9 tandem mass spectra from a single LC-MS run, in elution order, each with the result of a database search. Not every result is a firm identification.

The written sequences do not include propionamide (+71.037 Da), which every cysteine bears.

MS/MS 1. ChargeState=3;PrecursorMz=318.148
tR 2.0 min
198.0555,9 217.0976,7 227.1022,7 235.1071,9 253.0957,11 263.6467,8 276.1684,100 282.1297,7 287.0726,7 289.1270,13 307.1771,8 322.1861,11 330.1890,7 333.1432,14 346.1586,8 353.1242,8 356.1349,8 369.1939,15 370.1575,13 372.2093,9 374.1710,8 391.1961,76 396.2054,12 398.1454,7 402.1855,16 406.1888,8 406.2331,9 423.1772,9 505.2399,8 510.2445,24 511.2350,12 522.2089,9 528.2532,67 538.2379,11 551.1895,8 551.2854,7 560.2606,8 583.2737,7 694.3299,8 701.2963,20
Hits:
1) FNYHDTR [0.95]
Assignments:
y2	276.17
y5(2+)	346.16
y3-NH3	374.17
y3	391.20
y4-H2O	510.24
y4-NH3	511.24
y4	528.25

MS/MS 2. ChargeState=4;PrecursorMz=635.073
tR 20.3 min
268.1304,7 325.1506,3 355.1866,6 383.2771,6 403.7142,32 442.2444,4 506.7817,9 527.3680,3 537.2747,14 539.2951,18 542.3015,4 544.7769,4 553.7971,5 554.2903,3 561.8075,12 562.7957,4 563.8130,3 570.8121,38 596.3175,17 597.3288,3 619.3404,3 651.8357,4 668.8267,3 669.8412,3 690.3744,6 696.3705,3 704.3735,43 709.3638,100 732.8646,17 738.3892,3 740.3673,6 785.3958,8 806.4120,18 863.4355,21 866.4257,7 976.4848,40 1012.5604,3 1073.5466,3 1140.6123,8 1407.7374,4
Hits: not identified

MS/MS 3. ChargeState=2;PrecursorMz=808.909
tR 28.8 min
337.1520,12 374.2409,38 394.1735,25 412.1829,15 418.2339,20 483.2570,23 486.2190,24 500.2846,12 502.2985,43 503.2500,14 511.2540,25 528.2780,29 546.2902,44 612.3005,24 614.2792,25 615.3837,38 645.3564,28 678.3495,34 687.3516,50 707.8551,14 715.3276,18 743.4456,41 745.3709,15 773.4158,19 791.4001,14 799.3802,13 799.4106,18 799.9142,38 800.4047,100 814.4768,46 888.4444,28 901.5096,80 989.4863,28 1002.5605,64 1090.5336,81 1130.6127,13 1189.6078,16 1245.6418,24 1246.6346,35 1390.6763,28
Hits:
1) LEQDQTSAQLQVQK selected as M+1 [0.60]
Assignments:
y3	374.24
b4	486.22
y4	502.30
b5	614.28
y5	615.38
y12-H2O(2+)	678.35
y12(2+)	687.35
b6	715.33
y6	743.45
parent-H2O(2+)	799.41
parent-NH3(2+)	799.91
y7	814.48
y8	901.51
y9	1002.56
y10	1130.61
y11	1245.64
y11 isotope	1246.63

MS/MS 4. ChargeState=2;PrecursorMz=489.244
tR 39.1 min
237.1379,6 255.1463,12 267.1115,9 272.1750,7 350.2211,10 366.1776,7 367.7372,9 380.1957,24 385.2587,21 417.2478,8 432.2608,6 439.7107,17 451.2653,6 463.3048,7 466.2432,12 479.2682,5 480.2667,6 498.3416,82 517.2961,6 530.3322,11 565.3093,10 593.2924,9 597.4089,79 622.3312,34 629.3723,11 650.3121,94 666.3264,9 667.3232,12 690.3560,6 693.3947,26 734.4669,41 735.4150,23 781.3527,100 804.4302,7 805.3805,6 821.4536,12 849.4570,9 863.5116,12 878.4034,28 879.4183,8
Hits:
1) VPMGGMMVR [0.99]
Assignments:
y8(2+)	439.71
y5	593.29
y6	650.31
y7	781.35
y8	878.40

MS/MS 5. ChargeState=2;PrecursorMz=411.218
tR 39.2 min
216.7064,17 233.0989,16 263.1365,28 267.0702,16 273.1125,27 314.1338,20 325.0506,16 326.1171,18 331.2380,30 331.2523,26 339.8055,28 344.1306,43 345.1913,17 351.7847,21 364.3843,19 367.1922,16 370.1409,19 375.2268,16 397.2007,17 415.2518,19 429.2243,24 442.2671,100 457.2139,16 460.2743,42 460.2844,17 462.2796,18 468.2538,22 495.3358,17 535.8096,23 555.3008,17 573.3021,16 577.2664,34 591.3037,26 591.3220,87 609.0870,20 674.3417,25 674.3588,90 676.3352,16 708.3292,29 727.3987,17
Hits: not identified

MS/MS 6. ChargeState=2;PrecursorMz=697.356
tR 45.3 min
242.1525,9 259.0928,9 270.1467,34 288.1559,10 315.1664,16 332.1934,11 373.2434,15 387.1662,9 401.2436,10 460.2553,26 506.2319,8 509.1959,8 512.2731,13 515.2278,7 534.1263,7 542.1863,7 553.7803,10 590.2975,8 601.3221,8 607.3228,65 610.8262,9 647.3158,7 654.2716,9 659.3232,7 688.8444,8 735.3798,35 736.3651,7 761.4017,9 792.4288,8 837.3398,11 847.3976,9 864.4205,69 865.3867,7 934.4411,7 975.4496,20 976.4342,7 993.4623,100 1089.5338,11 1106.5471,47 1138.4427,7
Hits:
1) SSLLEEQFQQGK [0.99]
Assignments:
internal-EE	259.09
b3-H2O	270.15
b3	288.16
y3-NH3	315.17
y3	332.19
a4	373.24
b4	401.24
y4	460.26
b5-H2O	512.27
y9(2+)	553.78
y5-NH3	590.30
y10-H2O(2+)	601.32
y5	607.32
b6	659.32
parent-NH3(2+)	688.84
y6	735.38
y7-NH3	847.40
y7	864.42
b8	934.44
y8-H2O	975.45
y8-NH3	976.43
y8	993.46
y9-NH3	1089.53
y9	1106.55

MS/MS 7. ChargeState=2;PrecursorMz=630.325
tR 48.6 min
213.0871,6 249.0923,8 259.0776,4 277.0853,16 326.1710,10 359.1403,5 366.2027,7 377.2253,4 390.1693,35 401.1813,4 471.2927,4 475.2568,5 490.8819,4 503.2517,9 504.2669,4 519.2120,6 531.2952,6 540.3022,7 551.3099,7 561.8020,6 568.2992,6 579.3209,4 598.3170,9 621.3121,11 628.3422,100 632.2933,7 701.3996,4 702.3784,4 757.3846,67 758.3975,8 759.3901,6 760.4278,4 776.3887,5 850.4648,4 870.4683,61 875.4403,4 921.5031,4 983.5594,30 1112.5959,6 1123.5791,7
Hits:
1) M[Oxidation]ELLEPLNER [0.99]
Assignments:
b2-CH4SO	213.09
a2	249.09
b2-H2O	259.08
b2	277.09
b3-CH4SO	326.17
b3	390.17
y3-NH3	401.18
a4	475.26
b4	503.25
b5-CH4SO	568.30
parent-CH4SO(2+)	598.32
parent-H2O(2+)	621.31
y5	628.34
b5	632.29
y6	757.38
y7	870.47
y8	983.56
y9	1112.60

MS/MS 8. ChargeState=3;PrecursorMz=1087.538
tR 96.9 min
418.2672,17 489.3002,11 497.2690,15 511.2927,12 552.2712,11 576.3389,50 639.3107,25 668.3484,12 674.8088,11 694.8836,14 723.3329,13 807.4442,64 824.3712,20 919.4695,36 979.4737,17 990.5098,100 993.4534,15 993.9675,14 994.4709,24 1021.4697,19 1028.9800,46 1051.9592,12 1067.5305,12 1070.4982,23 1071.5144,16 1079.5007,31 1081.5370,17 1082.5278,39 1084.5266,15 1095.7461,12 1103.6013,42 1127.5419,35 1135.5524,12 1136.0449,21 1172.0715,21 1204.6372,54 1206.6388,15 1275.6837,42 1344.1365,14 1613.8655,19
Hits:
1) HLSN[Deamidated]VSSTGSIDM[Oxidation]VDSPQLATLADEVSASLAK [0.80]
Assignments:
y4	418.27
y5	489.30
b5	552.27
y6	576.34
b6	639.31
y14(2+)	694.88
b14(2+)	723.33
y16(2+)	807.44
b16(2+)	824.37
y9	919.47
y10	990.51
b19(2+)	993.45
b20(2+)	1028.98
b21-H2O(2+)	1070.50
b21(2+)	1079.50
parent-H2O(3+)	1081.54
b11	1084.53
y11	1103.60
b22-NH3(2+)	1127.54
b22(2+)	1136.04
y12	1204.64
y13	1275.68
y16	1613.87

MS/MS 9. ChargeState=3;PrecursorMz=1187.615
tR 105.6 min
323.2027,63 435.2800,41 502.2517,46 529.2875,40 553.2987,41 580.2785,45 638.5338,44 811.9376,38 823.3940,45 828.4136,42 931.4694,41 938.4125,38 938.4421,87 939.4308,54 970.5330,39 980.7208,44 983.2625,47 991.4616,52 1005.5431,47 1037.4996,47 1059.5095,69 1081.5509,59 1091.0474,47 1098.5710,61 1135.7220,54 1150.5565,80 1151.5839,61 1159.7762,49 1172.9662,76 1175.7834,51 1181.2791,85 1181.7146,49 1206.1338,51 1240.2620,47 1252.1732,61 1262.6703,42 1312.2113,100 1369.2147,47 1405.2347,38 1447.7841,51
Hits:
1) APVGEVEN[Deamidated]YVIVLTHFAVAGETILVDGVSEEFR [0.70]
Assignments:
b6	553.30
y4	580.28
b15(2+)	811.94
y7	823.39
y8	938.41
y9	1037.50
b10	1059.51
y10	1150.56
b23(2+)	1206.13
b24(2+)	1262.67
b25(2+)	1312.21
b28(2+)	1447.78

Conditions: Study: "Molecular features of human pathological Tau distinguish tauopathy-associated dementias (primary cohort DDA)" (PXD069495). Sampled organism(s): Homo sapiens. The sample: material: cerebral cortex; clinical group: Alzheimer disease; extract: sarkosyl-insoluble fraction. Cleavage enzyme: trypsin. Acquired on timsTOF Pro.